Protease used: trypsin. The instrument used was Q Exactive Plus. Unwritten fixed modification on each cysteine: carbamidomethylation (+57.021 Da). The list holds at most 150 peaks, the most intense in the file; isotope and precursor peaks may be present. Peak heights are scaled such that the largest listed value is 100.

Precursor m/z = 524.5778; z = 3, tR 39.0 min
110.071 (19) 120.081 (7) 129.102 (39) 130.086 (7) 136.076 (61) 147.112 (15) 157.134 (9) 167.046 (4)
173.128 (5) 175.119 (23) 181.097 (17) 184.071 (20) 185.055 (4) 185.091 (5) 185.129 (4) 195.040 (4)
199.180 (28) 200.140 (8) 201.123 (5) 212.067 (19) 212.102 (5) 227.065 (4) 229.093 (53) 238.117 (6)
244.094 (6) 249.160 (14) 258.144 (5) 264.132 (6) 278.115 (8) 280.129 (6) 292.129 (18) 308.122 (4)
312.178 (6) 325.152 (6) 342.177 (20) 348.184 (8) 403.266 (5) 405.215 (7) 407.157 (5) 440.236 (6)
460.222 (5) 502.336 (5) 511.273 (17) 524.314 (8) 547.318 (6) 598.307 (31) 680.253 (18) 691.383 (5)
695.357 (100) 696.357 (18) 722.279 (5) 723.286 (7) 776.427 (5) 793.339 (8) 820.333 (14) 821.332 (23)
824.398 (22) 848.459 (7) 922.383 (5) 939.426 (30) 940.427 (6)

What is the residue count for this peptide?
Its length is 13 residues.

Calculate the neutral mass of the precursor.
Applying (m/z − 1.00728) × 3 yields 1570.712 Da.

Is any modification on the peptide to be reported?
No, there is none to report.

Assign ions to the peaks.
695.357: y(6)+
136.076: immonium Y
229.093: b(2)+
598.307: y(5)+
939.426: y(8)+
175.119: y(1)+
824.398: y(7)+
342.177: b(3)+
110.071: immonium H
212.067: b(2)-NH3+
292.129: YQ internal
696.357: y(6)+ isotope
511.273: y(4)+
348.184: y(6)++
405.215: LYQ internal
312.178: y(2)+
244.094: QD internal
325.152: b(3)-NH3+
264.132: YQ-CO internal
440.236: y(3)+
940.427: y(8)+ isotope
185.091: PS internal
407.157: YQD internal

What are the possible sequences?
1. NNLYQDEPSAQHR (0.99)

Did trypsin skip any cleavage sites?
None were missed.

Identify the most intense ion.
m/z 695.357 is y(6)+: the last 6 residues (PSAQHR), charge 1+.

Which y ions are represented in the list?
y1, y2, y3, y4, y5, y6, y7 and y8.

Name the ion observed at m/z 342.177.
That peak, m/z 342.177, is b(3)+: the first 3 residues (NNL), charge 1+.